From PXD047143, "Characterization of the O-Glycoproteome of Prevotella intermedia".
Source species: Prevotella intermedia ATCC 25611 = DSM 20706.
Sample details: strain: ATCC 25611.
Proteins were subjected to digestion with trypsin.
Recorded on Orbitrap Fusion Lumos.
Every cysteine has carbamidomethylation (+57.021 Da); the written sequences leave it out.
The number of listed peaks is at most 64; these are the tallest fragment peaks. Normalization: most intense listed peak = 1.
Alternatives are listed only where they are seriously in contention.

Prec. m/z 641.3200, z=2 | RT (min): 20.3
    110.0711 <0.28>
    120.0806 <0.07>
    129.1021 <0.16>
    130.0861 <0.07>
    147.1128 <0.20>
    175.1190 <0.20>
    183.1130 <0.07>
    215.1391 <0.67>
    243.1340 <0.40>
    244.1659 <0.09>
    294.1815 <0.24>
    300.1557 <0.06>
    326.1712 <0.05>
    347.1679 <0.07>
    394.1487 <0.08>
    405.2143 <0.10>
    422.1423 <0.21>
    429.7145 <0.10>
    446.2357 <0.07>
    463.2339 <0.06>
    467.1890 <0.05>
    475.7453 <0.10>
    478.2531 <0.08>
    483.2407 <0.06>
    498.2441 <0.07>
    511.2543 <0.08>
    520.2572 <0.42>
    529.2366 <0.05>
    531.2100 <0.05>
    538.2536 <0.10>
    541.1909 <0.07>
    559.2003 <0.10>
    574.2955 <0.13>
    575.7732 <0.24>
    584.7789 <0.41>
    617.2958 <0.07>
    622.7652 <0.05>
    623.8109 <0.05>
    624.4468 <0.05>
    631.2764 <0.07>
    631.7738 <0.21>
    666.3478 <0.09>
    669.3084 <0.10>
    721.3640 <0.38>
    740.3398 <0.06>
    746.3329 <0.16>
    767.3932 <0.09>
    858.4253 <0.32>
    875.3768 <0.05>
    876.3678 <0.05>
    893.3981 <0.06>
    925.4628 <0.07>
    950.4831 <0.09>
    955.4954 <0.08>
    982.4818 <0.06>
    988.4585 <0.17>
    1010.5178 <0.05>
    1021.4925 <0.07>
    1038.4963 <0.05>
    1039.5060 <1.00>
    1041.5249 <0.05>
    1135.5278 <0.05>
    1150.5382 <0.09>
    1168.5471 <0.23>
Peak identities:
  147.11 y1
  294.18 y2
  538.25 y4
  666.35 y5
  767.39 y6
  925.46 y8
  463.23 y8++
  982.48 y9
  1039.51 y10
  520.26 y10++
  1168.55 y11
  584.78 y11++
  243.13 b2
  300.16 b3
  988.46 b10
  1135.53 b11
  129.10 y1-H2O
  130.09 y1-NH3
  405.21 y3-H2O
  1021.49 y10-H2O
  511.25 y10-H2O++
  1150.54 y11-H2O
  575.77 y11-H2O++
  215.14 a2
  120.08 imm. F
Candidate: IQ[Deamidated]GGGTTKDEFK
Match confidence: very strong, 99%
Runners-up: none in contention
Modifications: deamidation on Q2
Chemical formula: C55H88N14O21
Bond coverage: 9 of 11
Order not fixed by the main ion series: G5-T6, D9-E10